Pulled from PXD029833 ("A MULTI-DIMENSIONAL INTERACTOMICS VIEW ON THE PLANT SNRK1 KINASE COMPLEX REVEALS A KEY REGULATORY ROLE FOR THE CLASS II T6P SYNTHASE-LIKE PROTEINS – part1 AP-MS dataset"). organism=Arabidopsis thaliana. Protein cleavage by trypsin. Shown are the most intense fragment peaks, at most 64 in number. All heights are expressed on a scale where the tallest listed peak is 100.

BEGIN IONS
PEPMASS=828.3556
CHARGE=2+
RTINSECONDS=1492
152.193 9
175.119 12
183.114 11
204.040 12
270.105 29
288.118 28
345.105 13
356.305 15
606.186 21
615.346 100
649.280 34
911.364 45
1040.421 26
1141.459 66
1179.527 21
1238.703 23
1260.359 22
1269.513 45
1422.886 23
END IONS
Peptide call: GTEVQTEFDSEEER
Estimated confidence: 99%
Not ruled out: nothing close
Chemical formula: C67H102N18O31
Calculated monoisotopic mass: 1654.6958 Da
Matched intensity: 51%
Bond coverage: 7 of 13
Observed mass: 1654.697 Da
Order not shown by the fragments: G1-E3, F8-D9, S10-E13
Fragment ions: 175.119 [y1+] | 270.105 [b3-H2O+] | 288.118 [b3+] | 649.280 [y5+] | 911.364 [y7+] | 1040.421 [y8+] | 1141.459 [y9+] | 1269.513 [y10+]